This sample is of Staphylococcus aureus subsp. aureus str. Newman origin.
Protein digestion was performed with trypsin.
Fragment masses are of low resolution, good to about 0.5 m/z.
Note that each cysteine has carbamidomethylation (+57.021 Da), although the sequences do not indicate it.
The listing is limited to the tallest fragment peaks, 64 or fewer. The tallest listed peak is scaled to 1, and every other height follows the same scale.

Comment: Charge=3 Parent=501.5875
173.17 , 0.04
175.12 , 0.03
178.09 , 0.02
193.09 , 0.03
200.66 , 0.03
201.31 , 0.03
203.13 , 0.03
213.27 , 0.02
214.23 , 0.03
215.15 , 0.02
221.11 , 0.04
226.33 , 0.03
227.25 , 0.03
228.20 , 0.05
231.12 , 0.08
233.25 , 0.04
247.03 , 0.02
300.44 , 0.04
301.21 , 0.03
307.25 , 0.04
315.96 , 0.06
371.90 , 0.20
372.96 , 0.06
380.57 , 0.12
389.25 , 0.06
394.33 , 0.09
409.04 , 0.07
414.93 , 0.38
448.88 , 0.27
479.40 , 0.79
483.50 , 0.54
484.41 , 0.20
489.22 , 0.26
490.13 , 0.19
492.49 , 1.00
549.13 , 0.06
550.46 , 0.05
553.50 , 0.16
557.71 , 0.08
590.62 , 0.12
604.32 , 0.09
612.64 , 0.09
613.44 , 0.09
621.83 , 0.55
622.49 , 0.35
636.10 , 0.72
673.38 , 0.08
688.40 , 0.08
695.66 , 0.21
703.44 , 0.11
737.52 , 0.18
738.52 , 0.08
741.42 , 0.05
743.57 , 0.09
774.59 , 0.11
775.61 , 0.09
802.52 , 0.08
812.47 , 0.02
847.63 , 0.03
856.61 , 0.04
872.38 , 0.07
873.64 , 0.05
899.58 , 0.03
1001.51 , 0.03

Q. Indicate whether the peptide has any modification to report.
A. No modifications to list.

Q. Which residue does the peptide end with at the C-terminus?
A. Lysine, written K.

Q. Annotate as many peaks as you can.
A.
m/z 389.25: y3 +NKK
m/z 380.57: y6++ +EEI
m/z 489.22: y8++ +TD
m/z 553.50: y9++ +E
m/z 621.83: y10++ +H
m/z 414.93: y10+++
m/z 695.66: y11++ +F
m/z 872.38: b7
m/z 1001.51: b8 +E
m/z 557.71: b9++ +I
m/z 492.49: b8-H2O++
m/z 233.25: a2
m/z 371.90: y6-H2O++ or b6++

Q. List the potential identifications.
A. LFHETDEEINKK 0.99

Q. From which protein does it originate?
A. Triosephosphate isomerase (tpiA, A6QF83), residues 103 to 114.